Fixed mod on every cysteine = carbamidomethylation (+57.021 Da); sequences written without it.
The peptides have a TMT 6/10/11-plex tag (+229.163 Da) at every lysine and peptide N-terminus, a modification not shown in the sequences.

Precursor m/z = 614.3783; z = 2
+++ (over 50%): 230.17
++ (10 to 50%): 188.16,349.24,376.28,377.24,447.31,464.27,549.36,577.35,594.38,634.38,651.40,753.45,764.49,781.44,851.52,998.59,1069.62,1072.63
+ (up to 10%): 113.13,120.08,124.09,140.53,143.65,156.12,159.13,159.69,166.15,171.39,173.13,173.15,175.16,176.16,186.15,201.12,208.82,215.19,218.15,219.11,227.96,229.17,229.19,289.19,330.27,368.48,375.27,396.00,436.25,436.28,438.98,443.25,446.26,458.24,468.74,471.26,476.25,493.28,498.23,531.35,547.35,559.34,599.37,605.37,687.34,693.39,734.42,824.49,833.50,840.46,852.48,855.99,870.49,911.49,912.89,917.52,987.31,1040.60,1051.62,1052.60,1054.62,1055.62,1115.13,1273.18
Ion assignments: 230.17 whole tag, 464.27 b2, 651.40 y4, 851.52 y6, 377.24 b1, 634.38 b4, 376.28 y1, 447.31 y2, 349.24 a1, 781.44 b5, 577.35 b3, 764.49 y5, 753.45 a5, 549.36 a3, 594.38 y3, 436.28 a2, 852.48 b6, 446.26 b2-H2O, 120.08 imm F, 559.34 b3-H2O, 201.12 int. SI, 173.13 int. SI-CO, 824.49 a6, 605.37 precursor-H2O^2, 833.50 y6-H2O, 219.11 int. FA
Assignment: FSIGFAK (0.85); else another sequence or form (0.15)
Modified residues: only the fixed ones
Monoisotopic mass: 1226.7429 Da
Mass error: -0.7 ppm
Share of listed intensity explained: 69%
Bond coverage: 6 of 6
Observed mass: 1226.742 Da
Order not fixed by the main ion series: none

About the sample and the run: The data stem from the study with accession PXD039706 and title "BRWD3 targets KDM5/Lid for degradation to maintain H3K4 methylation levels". The biological material was derived from Drosophila melanogaster. Digestion was done with trypsin. Acquired on Orbitrap Fusion with HCD.